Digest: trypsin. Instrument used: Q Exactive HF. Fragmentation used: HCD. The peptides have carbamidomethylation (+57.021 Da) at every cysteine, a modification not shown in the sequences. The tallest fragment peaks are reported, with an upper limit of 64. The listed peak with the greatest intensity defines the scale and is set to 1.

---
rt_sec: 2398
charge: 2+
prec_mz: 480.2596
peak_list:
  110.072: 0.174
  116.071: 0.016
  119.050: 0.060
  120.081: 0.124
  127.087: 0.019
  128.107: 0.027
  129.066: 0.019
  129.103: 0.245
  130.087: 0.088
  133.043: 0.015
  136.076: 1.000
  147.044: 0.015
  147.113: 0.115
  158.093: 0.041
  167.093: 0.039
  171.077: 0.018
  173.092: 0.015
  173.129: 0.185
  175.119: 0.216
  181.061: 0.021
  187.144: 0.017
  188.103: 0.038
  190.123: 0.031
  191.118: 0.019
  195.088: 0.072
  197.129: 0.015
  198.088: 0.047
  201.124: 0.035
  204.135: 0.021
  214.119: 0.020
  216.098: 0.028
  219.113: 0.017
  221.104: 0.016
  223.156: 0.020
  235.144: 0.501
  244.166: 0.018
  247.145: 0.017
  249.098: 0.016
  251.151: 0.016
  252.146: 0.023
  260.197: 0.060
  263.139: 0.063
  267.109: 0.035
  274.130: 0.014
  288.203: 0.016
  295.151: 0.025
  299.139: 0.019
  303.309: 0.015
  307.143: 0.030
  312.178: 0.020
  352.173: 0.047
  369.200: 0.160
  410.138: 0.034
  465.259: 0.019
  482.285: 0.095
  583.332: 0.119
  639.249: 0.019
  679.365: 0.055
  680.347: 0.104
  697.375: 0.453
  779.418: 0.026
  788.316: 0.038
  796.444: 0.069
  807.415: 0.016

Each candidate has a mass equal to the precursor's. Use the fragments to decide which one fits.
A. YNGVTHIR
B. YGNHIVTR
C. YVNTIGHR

C = YVNTIGHR. A count of matched b and y ions gives 3 for A, 2 for B and 8 for C.

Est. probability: 99%
Ion assignments: 175.119 (y1); 312.178 (y2); 369.200 (y3); 482.285 (y4); 583.332 (y5); 697.375 (y6); 796.444 (y7); 263.139 (b2); 158.093 (y1-NH3); 295.151 (y2-NH3); 352.173 (y3-NH3); 465.259 (y4-NH3); 679.365 (y6-H2O); 680.347 (y6-NH3); 779.418 (y7-NH3); 235.144 (a2); 167.093 (int GH-CO); 188.103 (int NT-CO); 195.088 (int GH); 198.088 (int NT-H2O); 214.119 (int VN); 216.098 (int NT); 110.072 (imm(H)); 136.076 (imm(Y))